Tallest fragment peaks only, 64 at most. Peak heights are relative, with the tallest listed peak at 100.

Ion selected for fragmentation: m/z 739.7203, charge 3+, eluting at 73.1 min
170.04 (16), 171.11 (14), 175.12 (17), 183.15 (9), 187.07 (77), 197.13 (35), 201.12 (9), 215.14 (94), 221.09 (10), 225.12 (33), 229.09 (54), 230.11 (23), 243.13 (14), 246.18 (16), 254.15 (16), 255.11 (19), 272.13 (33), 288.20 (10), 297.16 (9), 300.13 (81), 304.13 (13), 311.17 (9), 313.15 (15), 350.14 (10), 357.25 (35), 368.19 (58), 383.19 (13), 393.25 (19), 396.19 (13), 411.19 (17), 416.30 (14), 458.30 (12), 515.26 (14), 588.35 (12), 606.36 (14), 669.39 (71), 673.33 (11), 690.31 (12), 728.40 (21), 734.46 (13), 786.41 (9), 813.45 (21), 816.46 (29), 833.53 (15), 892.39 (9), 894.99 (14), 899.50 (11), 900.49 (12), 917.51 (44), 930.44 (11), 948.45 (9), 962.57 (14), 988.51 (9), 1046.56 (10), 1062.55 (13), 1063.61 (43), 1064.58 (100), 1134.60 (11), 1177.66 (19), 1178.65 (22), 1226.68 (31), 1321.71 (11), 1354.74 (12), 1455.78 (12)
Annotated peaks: 246.18 -> y_2 | 393.25 -> y_3 | 197.13 -> y_3^2 | 606.36 -> y_5 | 734.46 -> y_6 | 833.53 -> y_7 | 962.57 -> y_8 | 1063.61 -> y_9 | 1226.68 -> y_10 | 1354.74 -> y_11 | 1455.78 -> y_12 | 728.40 -> y_12^2 | 813.45 -> y_14^2 | 894.99 -> y_15^2 | 243.13 -> b_2 | 225.12 -> b_2-18 | 411.19 -> b_4-18 | 215.14 -> a_2 | 350.14 -> internal-GEY
Peptide call: ELGEYGLTQYTEVKNVFVK
Est. probability: 99%
Mods: none
Elemental formula: C102H157N23O32
Error: +1.2 ppm
Intensity explained: 30%
Backbone bonds with an ion: 13 of 18
Source protein: Omega-crystallin (DPMN_143512, A0A9D4GGH5)
Protein positions: 472-490
Species: Dreissena polymorpha
Observed mass: 2216.139 Da
Residues the ladder does not order: E1-L2, G3-E4, G6-L7, N15-V16, V18-K19
Looks chimeric with: GGNAIFTFPNTPIK [z=2] - 229.09 -> b_3 | 300.13 -> b_4 | 357.25 -> y_3 | 458.30 -> y_4 | 669.39 -> y_6 | 816.46 -> y_7 | 917.51 -> y_8 | 1064.58 -> y_9 | 1177.66 -> y_10

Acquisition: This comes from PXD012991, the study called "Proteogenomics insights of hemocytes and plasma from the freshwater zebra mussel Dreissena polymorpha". The material is from Dreissena polymorpha. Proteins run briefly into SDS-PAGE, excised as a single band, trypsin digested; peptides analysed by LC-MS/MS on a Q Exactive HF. The enzyme used for digestion was trypsin.